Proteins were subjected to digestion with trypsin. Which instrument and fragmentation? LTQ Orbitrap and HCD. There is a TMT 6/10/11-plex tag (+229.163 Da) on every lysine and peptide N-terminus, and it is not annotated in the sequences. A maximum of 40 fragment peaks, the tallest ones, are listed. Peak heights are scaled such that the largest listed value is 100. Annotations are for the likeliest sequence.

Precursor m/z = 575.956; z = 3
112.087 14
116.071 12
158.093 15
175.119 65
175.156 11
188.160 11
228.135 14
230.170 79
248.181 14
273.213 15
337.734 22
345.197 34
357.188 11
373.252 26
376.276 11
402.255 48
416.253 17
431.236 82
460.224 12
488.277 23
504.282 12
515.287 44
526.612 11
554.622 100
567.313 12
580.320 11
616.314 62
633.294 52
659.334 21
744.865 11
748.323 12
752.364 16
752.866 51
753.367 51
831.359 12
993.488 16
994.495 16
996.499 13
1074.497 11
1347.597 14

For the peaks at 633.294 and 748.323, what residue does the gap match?
Spacing 115.029 -> aspartate (D), residue mass 115.027.

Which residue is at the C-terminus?
Arginine (R)

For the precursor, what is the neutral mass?
Take the m/z, subtract 1.00728, multiply what remains by 3, and you get 1724.846 Da.

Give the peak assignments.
[(175.119, "y1 +R"), (431.236, "y3 +QQ"), (633.294, "y5 +SD"), (748.323, "y6 +D"), (345.197, "b1 +D"), (416.253, "b3^2 +KE"), (158.093, "y1-17"), (831.359, "y7-64"), (554.622, "p-64^3"), (112.087, "imm. R-17"), (230.170, "cleaved tag")]

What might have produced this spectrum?
1. DKEM(+15.99)DSDQQR (prob. 99%)

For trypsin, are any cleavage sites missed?
1; cleavage was missed after K2.

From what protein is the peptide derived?
CDK5 regulatory subunit-associated protein 2 (CDK5RAP2, Q96SN8), residues 1036 to 1045.

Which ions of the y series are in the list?
y1, y3, y5 and y6.

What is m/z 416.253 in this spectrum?
That peak, m/z 416.253, is b3^2: the first 3 residues (DKE), charge 2+.